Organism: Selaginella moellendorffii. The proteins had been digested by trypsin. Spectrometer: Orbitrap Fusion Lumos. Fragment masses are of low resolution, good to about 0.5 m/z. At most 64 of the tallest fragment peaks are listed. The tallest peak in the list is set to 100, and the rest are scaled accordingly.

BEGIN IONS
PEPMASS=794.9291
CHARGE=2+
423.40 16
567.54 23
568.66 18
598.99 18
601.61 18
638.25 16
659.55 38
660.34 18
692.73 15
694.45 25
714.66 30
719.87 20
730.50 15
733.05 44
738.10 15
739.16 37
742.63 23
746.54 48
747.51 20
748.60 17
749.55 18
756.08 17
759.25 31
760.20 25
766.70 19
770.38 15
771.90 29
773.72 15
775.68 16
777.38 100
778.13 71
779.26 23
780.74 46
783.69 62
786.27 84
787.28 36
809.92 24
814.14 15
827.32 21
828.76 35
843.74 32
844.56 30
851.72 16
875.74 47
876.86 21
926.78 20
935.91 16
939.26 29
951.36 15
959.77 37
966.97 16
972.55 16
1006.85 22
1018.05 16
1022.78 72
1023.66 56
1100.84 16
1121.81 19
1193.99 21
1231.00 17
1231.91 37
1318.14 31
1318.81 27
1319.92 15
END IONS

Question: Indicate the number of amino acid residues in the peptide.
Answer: 14 residues in total.

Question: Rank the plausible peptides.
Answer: LAIVAVFESWNSPR
P(correct): 0.99
Next best: none

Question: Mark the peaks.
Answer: 567.54 [b6], 659.55 [y5], 714.66 [b7], 746.54 [y6], 747.51 [y6 iso1], 786.27 [precursor-H2O++], 843.74 [b8], 875.74 [y7], 876.86 [y7 iso1], 1022.78 [y8], 1023.66 [y8 iso1], 1121.81 [y9], 1231.00 [b11]

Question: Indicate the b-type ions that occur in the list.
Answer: b6, b7, b8 and b11.

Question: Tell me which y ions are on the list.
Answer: y5, y6, y7, y8 and y9.